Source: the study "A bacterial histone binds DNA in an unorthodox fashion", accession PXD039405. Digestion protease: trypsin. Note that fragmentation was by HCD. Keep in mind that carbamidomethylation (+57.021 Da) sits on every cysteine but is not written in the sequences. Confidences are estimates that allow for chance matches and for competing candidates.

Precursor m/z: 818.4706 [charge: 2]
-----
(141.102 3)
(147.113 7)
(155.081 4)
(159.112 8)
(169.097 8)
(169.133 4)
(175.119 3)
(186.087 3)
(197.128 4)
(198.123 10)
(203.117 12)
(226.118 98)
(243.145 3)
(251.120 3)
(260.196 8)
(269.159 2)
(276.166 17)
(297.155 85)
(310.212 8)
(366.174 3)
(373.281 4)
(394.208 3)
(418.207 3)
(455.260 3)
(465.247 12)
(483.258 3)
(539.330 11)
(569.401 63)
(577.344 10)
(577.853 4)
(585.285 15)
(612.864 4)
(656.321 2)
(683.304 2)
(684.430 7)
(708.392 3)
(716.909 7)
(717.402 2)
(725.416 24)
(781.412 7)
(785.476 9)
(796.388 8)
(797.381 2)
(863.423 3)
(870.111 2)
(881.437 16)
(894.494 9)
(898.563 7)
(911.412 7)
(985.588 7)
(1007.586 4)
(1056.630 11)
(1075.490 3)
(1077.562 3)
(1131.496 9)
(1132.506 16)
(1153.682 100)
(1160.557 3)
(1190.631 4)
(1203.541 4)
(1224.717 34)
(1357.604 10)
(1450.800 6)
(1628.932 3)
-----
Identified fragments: 147.113 is y1; 159.112 is a2; 169.097 is b2-18; 169.133 is internal VP-28; 197.128 is internal VP; 198.123 is internal PQ-28; 226.118 is internal PQ; 260.196 is y2; 297.155 is internal PQA; 310.212 is internal PVI; 373.281 is y3; 394.208 is b4-18; 455.260 is a5; 465.247 is b5-18; 483.258 is b5; 569.401 is y5; 577.344 is y11^2; 585.285 is internal PASLTD; 612.864 is y12^2; 684.430 is y6; 716.909 is y14-17^2; 725.416 is y14^2; 785.476 is y7; 898.563 is y8; 985.588 is y9; 1056.630 is y10; 1153.682 is y11; 1224.717 is y12
Plausible peptides:
- SVPQAPASLTDPVILK 99%
Molecular formula: C74H126N18O23; Theoretical neutral mass: 1634.9243 Da; Backbone bonds with an ion: 12 of 15; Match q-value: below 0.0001; Protein's organism: Bdellovibrio bacteriovorus
Probable second peptide in the scan: FMGPAGYDLYEDTR [z=2] - 175.119 is y1; 276.166 is y2; 683.304 is y5; 796.388 is y6; 911.412 is y7; 1131.496 is y9